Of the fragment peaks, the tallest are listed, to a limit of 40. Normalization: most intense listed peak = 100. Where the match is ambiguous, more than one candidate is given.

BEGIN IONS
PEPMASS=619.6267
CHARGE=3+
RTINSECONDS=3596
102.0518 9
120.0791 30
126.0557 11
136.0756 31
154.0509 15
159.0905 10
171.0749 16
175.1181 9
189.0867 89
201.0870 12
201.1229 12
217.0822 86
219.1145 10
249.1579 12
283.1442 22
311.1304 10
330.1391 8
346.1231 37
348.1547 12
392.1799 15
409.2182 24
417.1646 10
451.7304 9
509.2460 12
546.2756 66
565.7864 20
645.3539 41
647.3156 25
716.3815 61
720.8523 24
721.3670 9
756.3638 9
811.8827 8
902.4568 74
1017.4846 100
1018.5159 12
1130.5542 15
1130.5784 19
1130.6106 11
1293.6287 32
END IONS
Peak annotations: F immonium at 120.08; Y immonium at 136.08; W immonium at 159.09; y1 at 175.12; a2 at 189.09; internal-EA at 201.09; b2 at 217.08; b3 at 346.12; internal-EAF at 348.15; internal-YLD at 392.18; y3 at 409.22; b4 at 417.16; y7++ at 451.73; y8++ at 509.25; y4 at 546.28; y9++ at 565.79; y10++ at 647.32; y6 at 716.38; y11++ at 720.85; y12++ at 756.36; y13-H2O++ at 811.88; y7 at 902.46; y8 at 1017.48; y9 at 1130.58; y10 at 1293.63
Suggested sequence: SEEAFYLDWAVHSFR
Estimated confidence: high, 99%
Error: +2.9 ppm
Explained intensity: 79%
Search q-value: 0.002
Measured neutral mass: 1855.858 Da
Order not fixed by the main ion series: S1-E2, A10-V11, S13-F14

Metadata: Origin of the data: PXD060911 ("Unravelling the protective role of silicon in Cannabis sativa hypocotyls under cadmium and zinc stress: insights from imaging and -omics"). Biological source: Cannabis sativa. The study asks how cadmium and zinc stress affect bast fibre formation in young hemp hypocotyls, and whether silicon protects against them. Plants were grown as control, silicon alone, cadmium, cadmium plus silicon, zinc, and zinc plus silicon, with 4 biological replicates each. Hypocotyl cell wall proteins were extracted in fractions and analysed by proteomics alongside microscopy. Sample details: material: hypocotyl; treatment: control. The digesting enzyme was trypsin. Mass spectrometer: TripleTOF 6600. Fragmentation method: CID.